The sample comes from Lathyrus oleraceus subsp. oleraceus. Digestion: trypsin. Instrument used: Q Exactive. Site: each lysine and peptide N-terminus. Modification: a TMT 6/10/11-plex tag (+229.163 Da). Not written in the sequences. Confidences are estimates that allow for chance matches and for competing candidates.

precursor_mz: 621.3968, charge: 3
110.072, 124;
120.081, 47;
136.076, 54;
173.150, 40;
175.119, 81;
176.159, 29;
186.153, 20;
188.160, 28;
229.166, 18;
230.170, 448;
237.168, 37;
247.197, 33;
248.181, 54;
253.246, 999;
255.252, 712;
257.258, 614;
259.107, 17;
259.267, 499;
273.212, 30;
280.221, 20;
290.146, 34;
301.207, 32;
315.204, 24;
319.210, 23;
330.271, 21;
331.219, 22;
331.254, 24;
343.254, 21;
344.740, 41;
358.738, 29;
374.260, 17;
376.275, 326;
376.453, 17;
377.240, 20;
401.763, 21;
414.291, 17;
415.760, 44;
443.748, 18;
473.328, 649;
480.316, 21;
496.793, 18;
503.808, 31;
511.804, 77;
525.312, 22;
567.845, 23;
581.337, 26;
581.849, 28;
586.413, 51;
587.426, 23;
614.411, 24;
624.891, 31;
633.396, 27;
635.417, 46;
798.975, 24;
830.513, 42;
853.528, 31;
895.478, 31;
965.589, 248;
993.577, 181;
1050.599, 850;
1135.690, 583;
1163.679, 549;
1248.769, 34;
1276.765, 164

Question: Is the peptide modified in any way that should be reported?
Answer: No, nothing to report.

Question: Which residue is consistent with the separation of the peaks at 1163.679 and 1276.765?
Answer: The step is 113.086; leucine or isoleucine (L/I) has residue mass 113.084 and matches it.

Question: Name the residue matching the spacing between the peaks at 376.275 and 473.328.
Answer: The match is proline (P): gap 97.053, residue mass 97.053.

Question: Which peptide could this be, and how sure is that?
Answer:
1. KEGGYGLIIPK | 0.99

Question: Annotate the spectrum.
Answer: 1050.599 -> b6, 473.328 -> y2, 1135.690 -> a7, 1163.679 -> b7, 230.170 -> whole tag, 376.275 -> y1, 993.577 -> b5, 1276.765 -> b8, 136.076 -> Imm-Y, 586.413 -> y3, 415.760 -> b4²⁺, 830.513 -> b4, 237.168 -> y2²⁺, 1248.769 -> a8, 358.738 -> b2²⁺, 587.426 -> b1

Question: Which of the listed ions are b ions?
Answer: b1, b2, b4, b5, b6, b7 and b8.